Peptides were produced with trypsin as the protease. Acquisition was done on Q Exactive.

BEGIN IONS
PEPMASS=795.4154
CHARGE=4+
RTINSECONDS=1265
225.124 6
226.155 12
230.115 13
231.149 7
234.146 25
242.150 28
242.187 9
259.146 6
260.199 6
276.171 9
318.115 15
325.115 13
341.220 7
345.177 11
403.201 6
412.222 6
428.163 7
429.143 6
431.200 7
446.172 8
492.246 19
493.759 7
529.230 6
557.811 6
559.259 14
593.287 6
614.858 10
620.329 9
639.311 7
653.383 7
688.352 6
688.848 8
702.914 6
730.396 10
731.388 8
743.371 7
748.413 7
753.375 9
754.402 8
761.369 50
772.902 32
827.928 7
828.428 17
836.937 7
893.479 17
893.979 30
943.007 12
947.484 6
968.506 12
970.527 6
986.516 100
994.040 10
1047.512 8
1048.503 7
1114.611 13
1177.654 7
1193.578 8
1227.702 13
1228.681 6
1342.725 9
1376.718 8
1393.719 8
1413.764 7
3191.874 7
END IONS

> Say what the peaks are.
* 234.146 = y2
* 593.287 = y5
* 761.369 = y7
* 986.516 = y9
* 493.759 = y9^2
* 1114.611 = y10
* 557.811 = y10^2
* 1227.702 = y11
* 1342.725 = y12
* 1413.764 = y13
* 772.902 = y14^2
* 836.937 = y15^2
* 893.479 = y16^2
* 943.007 = y17^2
* 968.506 = y26^3
* 276.171 = b2
* 492.246 = b4
* 748.413 = b6
* 1193.578 = b10
* 1393.719 = b12
* 345.177 = y3-H2O
* 743.371 = y7-H2O
* 827.928 = y15-H2O^2
* 828.428 = y15-NH3^2
* 259.146 = b2-NH3
* 730.396 = b6-H2O
* 1047.512 = b9-H2O
* 1048.503 = b9-NH3
* 639.311 = b11-NH3^2
* 688.352 = b12-H2O^2
* 688.848 = b12-NH3^2
* 226.155 = int(KP)
* 230.115 = int(TQ)
* 242.150 = int(LQ)
* 242.187 = int(LK)
* 318.115 = int(MAD)
* 341.220 = int(VLQ)
* 431.200 = int(MADL)
* 446.172 = int(QMAD)
* 893.979 = y16^2+i

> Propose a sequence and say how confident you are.
KFTDKQSETQTVLQMADLKPKPATEESK
P(correct): 99%

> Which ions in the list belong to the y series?
y2, y5, y7, y9, y10, y11, y12, y13, y14, y15, y16, y17 and y26.

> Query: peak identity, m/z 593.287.
At m/z 593.287 the ion is y5, which denotes the last 5 residues (TEESK), charge 1+.

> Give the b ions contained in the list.
b2, b4, b6, b10 and b12.

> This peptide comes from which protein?
Putative Nitrite oxidoreductase, cytochrome c containing membrane subunit (NITMOv2_3640, A0A0K2GHE3), residues 161 to 188.